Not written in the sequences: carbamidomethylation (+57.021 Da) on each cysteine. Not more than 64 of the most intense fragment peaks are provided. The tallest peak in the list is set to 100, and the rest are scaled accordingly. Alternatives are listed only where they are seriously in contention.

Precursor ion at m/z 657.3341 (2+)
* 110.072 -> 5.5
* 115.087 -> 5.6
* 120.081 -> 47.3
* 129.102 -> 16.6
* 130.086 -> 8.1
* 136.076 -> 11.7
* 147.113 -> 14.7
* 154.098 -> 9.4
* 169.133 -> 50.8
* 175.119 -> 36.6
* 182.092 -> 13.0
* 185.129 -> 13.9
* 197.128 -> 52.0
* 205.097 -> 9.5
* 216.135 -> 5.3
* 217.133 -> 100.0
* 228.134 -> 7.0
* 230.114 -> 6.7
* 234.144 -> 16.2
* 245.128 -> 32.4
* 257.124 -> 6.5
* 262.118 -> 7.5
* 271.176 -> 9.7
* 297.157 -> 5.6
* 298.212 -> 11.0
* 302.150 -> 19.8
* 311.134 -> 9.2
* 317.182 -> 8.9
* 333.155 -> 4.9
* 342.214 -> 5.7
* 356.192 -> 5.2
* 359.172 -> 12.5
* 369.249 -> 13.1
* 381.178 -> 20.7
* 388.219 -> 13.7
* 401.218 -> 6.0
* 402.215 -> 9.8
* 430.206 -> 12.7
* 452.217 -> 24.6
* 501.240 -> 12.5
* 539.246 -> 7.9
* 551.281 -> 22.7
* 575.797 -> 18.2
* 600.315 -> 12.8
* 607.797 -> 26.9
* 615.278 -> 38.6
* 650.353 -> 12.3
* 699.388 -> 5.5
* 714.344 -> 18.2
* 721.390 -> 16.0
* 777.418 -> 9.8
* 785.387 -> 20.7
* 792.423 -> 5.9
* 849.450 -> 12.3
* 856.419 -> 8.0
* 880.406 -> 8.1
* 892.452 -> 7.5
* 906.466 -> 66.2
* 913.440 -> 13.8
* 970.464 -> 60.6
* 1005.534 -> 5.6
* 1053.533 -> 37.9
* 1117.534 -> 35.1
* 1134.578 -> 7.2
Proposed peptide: VPFGGAAVYAM[Oxidation]SK
Est. probability: 0.85
Alternative assignments: VPFGGAAVYSMSK (prob. 0.15)
More than one sequence is compatible with the scan.
Formula: C60H92N14O17S | Precursor error: +3.9 ppm | Matched intensity: 81% | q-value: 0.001 | Stretches of unproven order: none
Matched peaks under the best match: 147.113 -> y1+; 234.144 -> y2+; 381.178 -> y3+; 452.217 -> y4+; 615.278 -> y5+; 714.344 -> y6+; 785.387 -> y7+; 856.419 -> y8+; 913.440 -> y9+; 970.464 -> y10+; 1117.534 -> y11+; 607.797 -> y12++; 197.128 -> b2+; 401.218 -> b4+; 600.315 -> b7+; 699.388 -> b8+; 129.102 -> y1-H2O+; 130.086 -> y1-NH3+; 216.135 -> y2-H2O+; 317.182 -> y3-CH4SO+; 388.219 -> y4-CH4SO+; 551.281 -> y5-CH4SO+; 650.353 -> y6-CH4SO+; 721.390 -> y7-CH4SO+; 792.423 -> y8-CH4SO+; 849.450 -> y9-CH4SO+; 906.466 -> y10-CH4SO+; 1053.533 -> y11-CH4SO+; 575.797 -> y12-CH4SO++; 169.133 -> a2+; 205.097 -> internal FG; 217.133 -> internal PF-CO; 245.128 -> internal PF; 257.124 -> internal GGAA; 262.118 -> internal FGG; 302.150 -> internal PFG; 333.155 -> internal FGGA; 359.172 -> internal PFGG; 430.206 -> internal PFGGA; 120.081 -> immonium F; 136.076 -> immonium Y

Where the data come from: The proteins underwent trypsin digestion. Spectra were acquired by HCD fragmentation; the instrument was Q Exactive.